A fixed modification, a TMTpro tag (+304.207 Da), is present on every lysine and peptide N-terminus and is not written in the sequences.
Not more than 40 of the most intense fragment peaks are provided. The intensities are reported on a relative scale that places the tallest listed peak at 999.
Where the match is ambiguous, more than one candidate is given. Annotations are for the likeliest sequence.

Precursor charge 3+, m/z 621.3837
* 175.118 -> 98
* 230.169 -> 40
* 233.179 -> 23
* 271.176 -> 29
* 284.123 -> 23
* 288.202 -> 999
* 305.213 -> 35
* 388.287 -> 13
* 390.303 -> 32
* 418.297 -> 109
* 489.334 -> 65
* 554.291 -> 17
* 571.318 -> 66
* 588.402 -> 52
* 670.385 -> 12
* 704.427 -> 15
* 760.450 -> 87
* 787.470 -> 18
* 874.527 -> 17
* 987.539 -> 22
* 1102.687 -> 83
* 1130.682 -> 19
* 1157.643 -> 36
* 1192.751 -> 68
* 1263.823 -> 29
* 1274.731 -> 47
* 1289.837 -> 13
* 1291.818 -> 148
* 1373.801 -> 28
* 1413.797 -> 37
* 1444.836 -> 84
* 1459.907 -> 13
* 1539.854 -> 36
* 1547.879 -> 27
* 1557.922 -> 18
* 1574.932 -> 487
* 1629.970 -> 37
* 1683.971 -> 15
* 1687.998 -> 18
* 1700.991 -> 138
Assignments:
* 175.118 = y1 +R
* 288.202 = y2 +I
* 571.318 = y5 +PAD
* 670.385 = y6 +V
* 1102.687 = y7 +K
* 1274.731 = y9 +GD
* 1373.801 = y10 +V
* 1444.836 = y11 +A
* 418.297 = b1 +I
* 489.334 = b2 +A
* 588.402 = b3 +V
* 760.450 = b5 +GD
* 1192.751 = b6 +K
* 1291.818 = b7 +V
* 1459.907 = b9 +PA
* 1574.932 = b10 +D
* 271.176 = y2-NH3
* 554.291 = y5-NH3
* 390.303 = a1
* 1263.823 = a7
* 284.123 = internal-PAD
* 704.427 = internal-VGDK
* 305.213 = cleaved tag
Likeliest peptide: IAVGDKVPADIR
Confidence: confident, 99%
Mods: only the fixed ones
Chemical formula: C71[13C]14H146N18[15N]4O23
Precursor error: +0.6 ppm
Bond coverage: 9 of 11
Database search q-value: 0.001
Source protein: Sarcoplasmic/endoplasmic reticulum calcium ATPase 2 (Atp2a2, O55143)
Order taken from the database: G4-D5, P8-A9

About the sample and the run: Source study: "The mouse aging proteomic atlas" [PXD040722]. The analysed material came from Mus musculus. Proteins were digested with trypsin. For these measurements the instrument was Orbitrap Fusion Lumos.